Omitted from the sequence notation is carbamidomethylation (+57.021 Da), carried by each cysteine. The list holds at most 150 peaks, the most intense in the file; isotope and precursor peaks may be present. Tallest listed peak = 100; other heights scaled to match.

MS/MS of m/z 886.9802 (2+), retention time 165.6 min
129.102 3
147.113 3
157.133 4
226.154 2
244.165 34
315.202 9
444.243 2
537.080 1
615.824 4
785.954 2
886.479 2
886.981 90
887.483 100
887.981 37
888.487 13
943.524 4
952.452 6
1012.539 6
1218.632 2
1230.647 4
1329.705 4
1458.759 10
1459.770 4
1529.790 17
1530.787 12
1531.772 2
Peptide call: SDRLVVVQDFAVEAPK - 90%
Error: -0.6 ppm | Intensity explained: 94% | Bonds covered: 7 of 15 | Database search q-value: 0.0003 | Protein: Large ribosomal subunit protein uL4 (rplD, Q88QN4) | Protein positions: 114-129 | Protein's organism: Pseudomonas putida | Measured neutral mass: 1771.946 Da | Residues the ladder does not order: S1-D2, R3-D9, F10-A11
Fragment matches: 129.102 is y_1-H2O, 147.113 is y_1, 226.154 is y_2-H2O, 244.165 is y_2, 315.202 is y_3, 444.243 is y_4, 615.824 is b_11++, 785.954 is y_14++, 886.981 is precursor++, 887.483 is precursor++ isotope, 887.981 is precursor++ 2nd isotope, 888.487 is precursor++ 3rd isotope, 1012.539 is b_9, 1230.647 is b_11, 1329.705 is b_12, 1458.759 is b_13, 1459.770 is b_13 isotope, 1529.790 is b_14, 1530.787 is b_14 isotope

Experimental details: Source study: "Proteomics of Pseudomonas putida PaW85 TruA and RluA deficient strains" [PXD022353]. The sample under study is from Pseudomonas putida KT2440. Sample conditions: strain: PaW85 (KT2440 isogenic); material: whole cells; genotype: wild type; medium: M9 glucose + casamino acids; time: mid-log phase. Digestion enzyme: trypsin. Recorded on LTQ Orbitrap XL.